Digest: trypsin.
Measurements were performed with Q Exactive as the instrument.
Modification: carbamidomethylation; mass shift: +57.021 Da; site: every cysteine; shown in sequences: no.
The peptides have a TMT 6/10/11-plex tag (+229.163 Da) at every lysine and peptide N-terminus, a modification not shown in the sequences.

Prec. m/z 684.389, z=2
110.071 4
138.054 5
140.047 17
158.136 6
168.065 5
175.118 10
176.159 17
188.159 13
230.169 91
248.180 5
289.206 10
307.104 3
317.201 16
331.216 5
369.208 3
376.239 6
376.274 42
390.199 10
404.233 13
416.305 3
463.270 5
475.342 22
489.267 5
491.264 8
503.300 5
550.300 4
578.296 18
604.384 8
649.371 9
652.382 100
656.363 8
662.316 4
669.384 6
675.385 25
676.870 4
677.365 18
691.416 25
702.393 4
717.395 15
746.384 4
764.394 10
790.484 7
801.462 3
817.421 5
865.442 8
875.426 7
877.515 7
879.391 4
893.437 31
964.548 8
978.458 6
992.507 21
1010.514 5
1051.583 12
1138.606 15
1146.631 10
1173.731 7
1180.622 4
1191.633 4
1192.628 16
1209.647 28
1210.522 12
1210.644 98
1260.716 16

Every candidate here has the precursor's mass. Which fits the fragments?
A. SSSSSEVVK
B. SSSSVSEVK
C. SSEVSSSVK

B, that is, SSSSVSEVK. Looking at matched b and y ions, we get 12 for A, 16 for B and 8 for C.

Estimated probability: 0.90
Ions assigned:
230.169  cleaved tag
289.206  a1
317.201  b1
376.239  a2
376.274  y1
404.233  b2
463.270  a3
475.342  y2
491.264  b3
550.300  a4
578.296  b4
604.384  y3
649.371  a5
675.385  precursor-H2O++
677.365  b5
691.416  y4
746.384  b6-H2O
764.394  b6
790.484  y5
865.442  a7
875.426  b7-H2O
877.515  y6
893.437  b7
964.548  y7
992.507  b8
1051.583  y8